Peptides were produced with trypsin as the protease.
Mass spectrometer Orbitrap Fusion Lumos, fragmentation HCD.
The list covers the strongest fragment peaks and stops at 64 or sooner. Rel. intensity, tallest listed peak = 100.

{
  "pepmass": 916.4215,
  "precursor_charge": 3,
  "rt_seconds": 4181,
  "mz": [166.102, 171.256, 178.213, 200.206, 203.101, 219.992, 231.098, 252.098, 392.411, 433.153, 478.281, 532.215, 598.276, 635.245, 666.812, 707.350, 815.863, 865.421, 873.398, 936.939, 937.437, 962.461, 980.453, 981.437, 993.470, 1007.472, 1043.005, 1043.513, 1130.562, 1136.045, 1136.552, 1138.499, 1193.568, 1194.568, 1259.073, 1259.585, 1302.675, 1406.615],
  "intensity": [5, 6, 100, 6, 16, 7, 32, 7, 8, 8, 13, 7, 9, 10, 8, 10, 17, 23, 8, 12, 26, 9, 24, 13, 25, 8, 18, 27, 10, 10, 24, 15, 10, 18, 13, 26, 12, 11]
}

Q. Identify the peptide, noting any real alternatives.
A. TEMDWVLK(gg)HSGPNSADSANDGFVR
P(correct): 99%

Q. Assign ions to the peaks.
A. y_4 = 478.281 | y_6 = 707.350 | y_8 = 865.421 | y_9 = 980.453 | y_11 = 1138.499 | y_14 = 1406.615 | y_16^2+ = 815.863 | y_17^2+ = 936.939 | y_18^2+ = 993.470 | y_19^2+ = 1043.005 | y_20^2+ = 1136.045 | y_21^2+ = 1193.568 | y_22^2+ = 1259.073 | b_2 = 231.098 | a_2 = 203.101 | internal MDW = 433.153 | y_17^2+ 13C = 937.437 | y_19^2+ 13C = 1043.513 | y_20^2+ 13C = 1136.552 | y_22^2+ 13C = 1259.585

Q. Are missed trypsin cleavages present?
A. None present.

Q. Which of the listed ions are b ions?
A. b2.

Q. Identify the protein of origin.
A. Heterogeneous nuclear ribonucleoprotein F (HNRNPF, P52597), residues 91 to 114.

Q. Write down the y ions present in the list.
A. y4, y6, y8, y9, y11, y14, y16, y17, y18, y19, y20, y21 and y22.